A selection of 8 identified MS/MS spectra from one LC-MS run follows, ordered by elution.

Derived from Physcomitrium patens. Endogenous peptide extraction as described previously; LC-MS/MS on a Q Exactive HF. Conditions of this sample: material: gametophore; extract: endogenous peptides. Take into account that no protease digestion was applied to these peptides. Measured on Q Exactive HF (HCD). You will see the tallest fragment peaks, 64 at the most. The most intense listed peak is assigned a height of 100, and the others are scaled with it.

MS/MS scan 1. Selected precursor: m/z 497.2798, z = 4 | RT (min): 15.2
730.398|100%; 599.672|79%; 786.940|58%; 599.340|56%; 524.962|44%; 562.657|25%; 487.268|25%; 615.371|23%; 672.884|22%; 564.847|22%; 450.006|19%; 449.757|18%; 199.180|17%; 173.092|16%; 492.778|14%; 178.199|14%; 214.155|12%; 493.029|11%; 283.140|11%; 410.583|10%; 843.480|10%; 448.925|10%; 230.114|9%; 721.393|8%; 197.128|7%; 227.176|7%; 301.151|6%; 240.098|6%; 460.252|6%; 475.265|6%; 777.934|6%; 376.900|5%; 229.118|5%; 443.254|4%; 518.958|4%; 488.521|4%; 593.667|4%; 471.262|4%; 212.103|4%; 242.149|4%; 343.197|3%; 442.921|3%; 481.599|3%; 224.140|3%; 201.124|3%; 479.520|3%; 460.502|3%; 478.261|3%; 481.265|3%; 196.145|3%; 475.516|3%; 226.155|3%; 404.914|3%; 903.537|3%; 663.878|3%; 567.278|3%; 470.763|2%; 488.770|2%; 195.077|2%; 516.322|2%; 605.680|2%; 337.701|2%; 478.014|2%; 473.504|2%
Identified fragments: 173.092 [b2], 199.180 [int II-CO], 201.124 [int ID-CO], 212.103 [int TQ-H2O], 214.155 [int QI-CO], 226.155 [int PK], 227.176 [int II], 229.118 [int ID], 230.114 [int TQ], 242.149 [int QI], 283.140 [b3-H2O], 301.151 [b3], 337.701 [y7++], 343.197 [int TQI], 376.900 [y11+++], 410.583 [y12+++], 448.925 [y13+++], 479.520 [y18++++], 487.268 [y14+++], 492.778 [parent-H2O++++], 493.029 [parent-NH3++++], 516.322 [y10++], 524.962 [y15+++], 562.657 [y16+++], 564.847 [y11++], 615.371 [y12++], 663.878 [y13-H2O++], 672.884 [y13++], 721.393 [y14-H2O++], 730.398 [y14++], 777.934 [y15-H2O++], 786.940 [y15++], 843.480 [y16++], 903.537 [y9]
Rank 1: ATQIIDDTPKTKGKRSGLG - high, 99%

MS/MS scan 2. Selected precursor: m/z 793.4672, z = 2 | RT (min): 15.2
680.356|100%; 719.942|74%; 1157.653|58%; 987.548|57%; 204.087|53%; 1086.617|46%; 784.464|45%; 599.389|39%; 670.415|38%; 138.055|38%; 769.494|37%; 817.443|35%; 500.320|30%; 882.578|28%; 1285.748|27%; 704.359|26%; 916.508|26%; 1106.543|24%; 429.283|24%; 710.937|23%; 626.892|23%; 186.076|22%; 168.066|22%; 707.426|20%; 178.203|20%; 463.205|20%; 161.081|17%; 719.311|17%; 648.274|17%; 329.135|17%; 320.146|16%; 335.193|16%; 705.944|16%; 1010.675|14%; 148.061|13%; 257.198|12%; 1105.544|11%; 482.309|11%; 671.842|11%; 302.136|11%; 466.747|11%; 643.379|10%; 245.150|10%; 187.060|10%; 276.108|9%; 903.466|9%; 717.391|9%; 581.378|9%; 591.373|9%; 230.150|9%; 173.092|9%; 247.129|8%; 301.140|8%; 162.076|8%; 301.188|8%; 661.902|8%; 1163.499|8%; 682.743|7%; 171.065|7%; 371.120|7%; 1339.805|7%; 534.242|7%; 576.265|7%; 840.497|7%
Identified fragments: 148.061 [y1], 173.092 [b2], 230.150 [int TK], 247.129 [y2], 257.198 [int KK], 301.188 [b3], 429.283 [b4], 482.309 [b5-H2O], 500.320 [b5], 576.265 [y6], 581.378 [b6-H2O], 591.373 [b12++], 599.389 [b6], 626.892 [b13++], 643.379 [y13++], 704.359 [y7], 707.426 [y14++], 710.937 [b15-H2O++], 719.942 [b15++], 769.494 [b8], 784.464 [parent-H2O++], 817.443 [y8], 882.578 [b9], 916.508 [y9], 987.548 [y10], 1010.675 [b10], 1086.617 [y11], 1157.653 [y12], 1285.748 [y13], 1339.805 [b14]
Rank 1: ATKKAVAVLKGNASVE - high, 99%

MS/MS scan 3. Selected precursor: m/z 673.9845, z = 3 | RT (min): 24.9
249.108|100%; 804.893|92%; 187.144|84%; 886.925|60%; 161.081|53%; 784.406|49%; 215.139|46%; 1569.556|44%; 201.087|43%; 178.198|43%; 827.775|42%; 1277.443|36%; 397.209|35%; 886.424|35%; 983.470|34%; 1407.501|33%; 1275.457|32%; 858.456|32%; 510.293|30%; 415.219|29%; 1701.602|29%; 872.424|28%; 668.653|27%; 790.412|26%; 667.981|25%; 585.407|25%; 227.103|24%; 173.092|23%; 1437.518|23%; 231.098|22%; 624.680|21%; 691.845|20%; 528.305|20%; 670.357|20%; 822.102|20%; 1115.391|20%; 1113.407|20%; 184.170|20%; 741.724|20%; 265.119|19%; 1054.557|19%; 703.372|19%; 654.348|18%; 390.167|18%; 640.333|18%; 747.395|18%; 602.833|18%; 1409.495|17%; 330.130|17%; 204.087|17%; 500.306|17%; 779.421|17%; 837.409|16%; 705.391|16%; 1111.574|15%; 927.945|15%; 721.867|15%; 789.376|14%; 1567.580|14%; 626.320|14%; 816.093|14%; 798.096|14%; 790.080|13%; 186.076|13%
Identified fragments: 173.092 [a2], 201.087 [b2], 231.098 [y2-H2O], 249.108 [y2], 330.130 [b3], 390.167 [int PEY], 626.320 [b6], 654.348 [int PKAEEV], 667.981 [parent-H2O+++], 691.845 [b13++], 804.893 [b15++], 886.424 [b16++], 886.925 [b16++ isotope], 927.945 [b17-H2O++], 983.470 [b9], 1111.574 [b10]
Rank 1: AEEPKAEEVKAEAPEYTE - fairly high, 90%

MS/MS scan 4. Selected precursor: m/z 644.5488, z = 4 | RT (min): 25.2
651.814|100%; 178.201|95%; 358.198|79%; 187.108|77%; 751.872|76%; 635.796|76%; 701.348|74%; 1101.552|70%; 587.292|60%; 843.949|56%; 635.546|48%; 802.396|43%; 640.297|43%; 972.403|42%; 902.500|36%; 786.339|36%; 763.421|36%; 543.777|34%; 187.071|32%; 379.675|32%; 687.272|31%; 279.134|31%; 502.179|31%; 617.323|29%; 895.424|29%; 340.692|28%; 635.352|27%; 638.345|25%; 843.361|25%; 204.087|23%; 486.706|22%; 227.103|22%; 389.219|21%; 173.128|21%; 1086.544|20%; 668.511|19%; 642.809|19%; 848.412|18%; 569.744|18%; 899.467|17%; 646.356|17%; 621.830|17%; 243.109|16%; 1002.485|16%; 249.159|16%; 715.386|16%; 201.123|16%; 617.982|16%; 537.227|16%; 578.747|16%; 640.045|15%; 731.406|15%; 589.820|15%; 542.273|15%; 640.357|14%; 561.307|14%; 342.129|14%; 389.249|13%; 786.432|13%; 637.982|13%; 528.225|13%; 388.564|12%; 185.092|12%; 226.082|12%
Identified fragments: 486.706 [b9++], 528.225 [b10-H2O++], 537.227 [b10++], 543.777 [y9++], 578.747 [b11-H2O++], 587.292 [y10++], 640.045 [parent-H2O++++], 640.297 [parent-NH3++++], 642.809 [y11-H2O++], 651.814 [y11++], 687.272 [b6], 701.348 [y12++], 731.406 [y6], 751.872 [y13++], 786.339 [b7], 802.396 [y14++], 843.361 [b8], 895.424 [y16++], 972.403 [b9], 1002.485 [y18++], 1086.544 [y9]
Rank 1: DGENRDVGETTVESPEEEKRELG - high, 99%

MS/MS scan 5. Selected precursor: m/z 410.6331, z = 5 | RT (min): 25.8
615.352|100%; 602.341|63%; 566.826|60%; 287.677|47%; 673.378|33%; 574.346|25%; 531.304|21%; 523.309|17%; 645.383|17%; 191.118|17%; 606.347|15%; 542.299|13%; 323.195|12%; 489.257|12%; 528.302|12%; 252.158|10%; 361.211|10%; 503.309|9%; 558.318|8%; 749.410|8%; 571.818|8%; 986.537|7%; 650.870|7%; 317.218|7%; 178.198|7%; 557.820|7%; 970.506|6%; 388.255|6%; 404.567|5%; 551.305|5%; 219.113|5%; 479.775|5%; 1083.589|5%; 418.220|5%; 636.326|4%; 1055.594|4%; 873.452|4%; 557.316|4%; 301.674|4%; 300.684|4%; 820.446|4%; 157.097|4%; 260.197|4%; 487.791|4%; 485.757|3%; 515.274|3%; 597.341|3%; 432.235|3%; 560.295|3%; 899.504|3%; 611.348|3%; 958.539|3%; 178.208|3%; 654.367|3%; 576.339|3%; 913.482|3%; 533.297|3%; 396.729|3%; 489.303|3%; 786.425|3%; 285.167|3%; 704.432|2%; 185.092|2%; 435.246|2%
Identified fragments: 157.097 [int PS-CO], 185.092 [int PS], 191.118 [a2], 219.113 [b2], 260.197 [y2], 285.167 [int AGR], 317.218 [y3], 388.255 [y4], 418.220 [int GRFG], 432.235 [b4], 487.791 [y9++], 489.303 [y5], 523.309 [y10++], 557.820 [y11-H2O++], 558.318 [y11-H2O++ isotope], 566.826 [y11++], 576.339 [y6], 606.347 [y12-H2O++], 615.352 [y12++], 636.326 [b6], 650.870 [y13++], 654.367 [int PSANRK], 704.432 [y7], 749.410 [b7], 820.446 [b8]
Rank 1: FAGRFGLAPSANRKSTAGLK - high, 99%

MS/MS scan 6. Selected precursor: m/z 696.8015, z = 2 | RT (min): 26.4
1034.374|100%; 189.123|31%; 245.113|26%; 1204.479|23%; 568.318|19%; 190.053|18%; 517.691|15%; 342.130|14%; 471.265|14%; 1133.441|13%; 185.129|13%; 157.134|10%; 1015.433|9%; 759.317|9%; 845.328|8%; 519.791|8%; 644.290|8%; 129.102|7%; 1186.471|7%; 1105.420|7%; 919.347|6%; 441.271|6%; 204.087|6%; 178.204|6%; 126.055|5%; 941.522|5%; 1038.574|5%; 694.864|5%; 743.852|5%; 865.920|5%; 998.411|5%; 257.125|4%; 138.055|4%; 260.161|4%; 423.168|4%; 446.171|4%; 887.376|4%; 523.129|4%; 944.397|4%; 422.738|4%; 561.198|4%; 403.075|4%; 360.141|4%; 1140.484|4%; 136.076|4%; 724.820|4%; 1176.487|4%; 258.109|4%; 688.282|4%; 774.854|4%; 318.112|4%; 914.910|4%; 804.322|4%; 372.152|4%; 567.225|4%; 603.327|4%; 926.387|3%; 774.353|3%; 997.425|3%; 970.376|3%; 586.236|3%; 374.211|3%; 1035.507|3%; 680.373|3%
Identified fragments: 157.134 [int AL-CO], 185.129 [int AL], 189.123 [y2], 190.053 [b1], 257.125 [int QQ], 260.161 [y3], 318.112 [b2], 372.152 [int QQD], 446.171 [b3], 517.691 [b8++], 561.198 [b4], 567.225 [b9++], 688.282 [parent-NH3++], 804.322 [b6], 919.347 [b7], 970.376 [b8-CH4SO], 1034.374 [b8], 1133.441 [b9], 1140.484 [b10-CH4SO], 1176.487 [a10], 1186.471 [b10-H2O], 1204.479 [b10]
Rank 1: (+42.01)-M(+15.99)QQDKDDDVALG - high, 99%

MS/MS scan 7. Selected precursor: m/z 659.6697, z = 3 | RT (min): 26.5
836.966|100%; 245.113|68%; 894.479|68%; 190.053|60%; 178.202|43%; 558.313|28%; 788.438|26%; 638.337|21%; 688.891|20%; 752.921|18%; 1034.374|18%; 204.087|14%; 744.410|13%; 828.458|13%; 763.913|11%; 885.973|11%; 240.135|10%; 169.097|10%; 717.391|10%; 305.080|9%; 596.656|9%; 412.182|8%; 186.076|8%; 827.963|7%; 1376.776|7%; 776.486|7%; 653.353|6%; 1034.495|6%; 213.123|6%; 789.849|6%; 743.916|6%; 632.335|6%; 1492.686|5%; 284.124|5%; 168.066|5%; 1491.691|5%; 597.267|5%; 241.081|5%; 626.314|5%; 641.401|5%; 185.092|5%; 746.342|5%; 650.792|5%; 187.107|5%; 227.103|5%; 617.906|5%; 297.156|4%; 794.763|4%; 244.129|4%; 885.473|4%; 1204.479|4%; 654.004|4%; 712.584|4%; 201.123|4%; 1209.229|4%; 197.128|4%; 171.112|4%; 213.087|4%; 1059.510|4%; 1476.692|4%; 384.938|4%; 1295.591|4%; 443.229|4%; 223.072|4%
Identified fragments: 169.097 [int PA], 185.092 [int DP-CO], 190.053 [b1], 201.123 [int SL], 213.087 [int DP], 241.081 [b2-CH4SO], 284.124 [int DPA], 297.156 [int PAQ], 305.080 [b2], 412.182 [int DPAQ], 558.313 [y16+++], 596.656 [y17+++], 638.337 [parent-CH4SO+++], 688.891 [y13++], 743.916 [y14-H2O++], 744.410 [y14-NH3++], 752.921 [y14++], 776.486 [y7], 788.438 [y15++], 827.963 [y16-H2O++], 828.458 [y16-NH3++], 836.966 [y16++], 885.473 [y17-H2O++], 885.973 [y17-NH3++], 894.479 [y17++], 1376.776 [y13]
Rank 1: (+42.01)-M(+15.99)DPAQGQTEGKSLTSKLK - fairly high, 90%

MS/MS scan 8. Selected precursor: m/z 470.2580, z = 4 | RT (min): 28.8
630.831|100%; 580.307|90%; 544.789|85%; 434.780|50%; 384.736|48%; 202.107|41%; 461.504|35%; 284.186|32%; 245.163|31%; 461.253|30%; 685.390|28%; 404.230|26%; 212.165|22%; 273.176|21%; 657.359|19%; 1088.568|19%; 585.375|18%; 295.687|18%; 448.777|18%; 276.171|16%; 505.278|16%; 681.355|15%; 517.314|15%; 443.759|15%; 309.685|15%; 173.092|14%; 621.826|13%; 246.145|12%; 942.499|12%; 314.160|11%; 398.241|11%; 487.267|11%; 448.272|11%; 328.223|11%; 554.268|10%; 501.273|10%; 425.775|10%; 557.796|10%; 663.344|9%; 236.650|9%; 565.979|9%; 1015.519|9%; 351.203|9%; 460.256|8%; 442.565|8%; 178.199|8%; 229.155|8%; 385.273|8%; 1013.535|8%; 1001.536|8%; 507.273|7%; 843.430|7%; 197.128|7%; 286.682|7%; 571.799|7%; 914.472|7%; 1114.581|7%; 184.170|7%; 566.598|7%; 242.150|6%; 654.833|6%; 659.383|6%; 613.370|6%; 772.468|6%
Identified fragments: 173.092 [int TA], 242.150 [int QI], 246.145 [y2], 276.171 [b2], 309.685 [b5++], 351.203 [b6-H2O++], 404.230 [b3], 443.759 [y7++], 501.273 [y8++], 517.314 [b4], 544.789 [y9++], 571.799 [y10-NH3++], 580.307 [y10++], 621.826 [y11-H2O++], 630.831 [y11++], 659.383 [y5], 681.355 [y12++], 772.468 [y6], 1001.536 [y8], 1088.568 [y9]
Rank 1: FKQITTASDNLRKEVQ - high, 99%